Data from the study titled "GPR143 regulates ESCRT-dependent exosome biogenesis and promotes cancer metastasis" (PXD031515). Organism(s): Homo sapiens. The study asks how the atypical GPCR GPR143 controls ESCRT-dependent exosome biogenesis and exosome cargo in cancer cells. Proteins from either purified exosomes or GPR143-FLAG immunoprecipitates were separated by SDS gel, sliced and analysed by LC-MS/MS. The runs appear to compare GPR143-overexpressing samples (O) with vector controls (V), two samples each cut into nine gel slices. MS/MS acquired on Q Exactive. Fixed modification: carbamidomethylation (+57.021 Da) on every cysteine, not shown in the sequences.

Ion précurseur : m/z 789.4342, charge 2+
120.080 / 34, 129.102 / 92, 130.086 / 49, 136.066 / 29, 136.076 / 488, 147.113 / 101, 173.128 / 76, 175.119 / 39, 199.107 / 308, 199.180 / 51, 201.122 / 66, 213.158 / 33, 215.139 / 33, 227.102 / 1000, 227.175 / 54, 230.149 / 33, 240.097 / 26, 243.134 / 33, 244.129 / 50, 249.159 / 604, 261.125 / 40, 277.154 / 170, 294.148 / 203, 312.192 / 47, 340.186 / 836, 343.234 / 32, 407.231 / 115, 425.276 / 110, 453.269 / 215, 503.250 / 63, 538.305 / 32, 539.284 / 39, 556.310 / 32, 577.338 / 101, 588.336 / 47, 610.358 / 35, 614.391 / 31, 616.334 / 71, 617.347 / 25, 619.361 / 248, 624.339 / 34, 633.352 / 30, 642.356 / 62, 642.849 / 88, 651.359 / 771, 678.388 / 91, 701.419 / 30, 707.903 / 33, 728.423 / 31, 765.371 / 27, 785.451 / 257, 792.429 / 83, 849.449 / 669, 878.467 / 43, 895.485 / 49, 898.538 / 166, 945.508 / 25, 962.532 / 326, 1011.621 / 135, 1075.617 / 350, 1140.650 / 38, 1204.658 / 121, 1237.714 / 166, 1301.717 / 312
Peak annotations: y1-H2O 129.102, y1-NH3 130.086, Y immonium 136.076, y1 147.113, int PE-CO 199.107, int LL-CO 199.180, int EL-CO 215.139, int PE 227.102, int LL 227.175, y2-CH4SO 230.149, int EL 243.134, a2 249.159, int LM(+15.99) 261.125, b2 277.154, y2 294.148, int LPE 340.186, y3-CH4SO 343.234, y3 407.231, int LPEL 453.269, b4 503.250, y5 577.338, a5 588.336, y6-CH4SO 614.391, b5 616.334, b5 isotope 617.347, y12-CH4SO++ 619.361, int PELLGN 624.339, y12-H2O++ 642.356, y12-NH3++ 642.849, y12++ 651.359, y6 678.388, y13++ 707.903, y7-CH4SO 728.423, y8-CH4SO 785.451, y7 792.429, y8 849.449, y9-CH4SO 898.538, y9-NH3 945.508, y9 962.532, y10-CH4SO 1011.621, y10 1075.617, y11-CH4SO 1140.650, y11 1204.658, y12-CH4SO 1237.714, y12 1301.717
Leading candidate: YLPELLGNTGLLM(+15.99)K - near certain
Calculated mass: 1576.8535 Da | Cleavages seen: 12 of 13 | From protein: HEAT repeat-containing protein 6 (HEATR6, Q6AI08) | Residues: 157-170 | Measured neutral mass: 1576.854 Da | Residues whose order the peaks leave open: G10-L11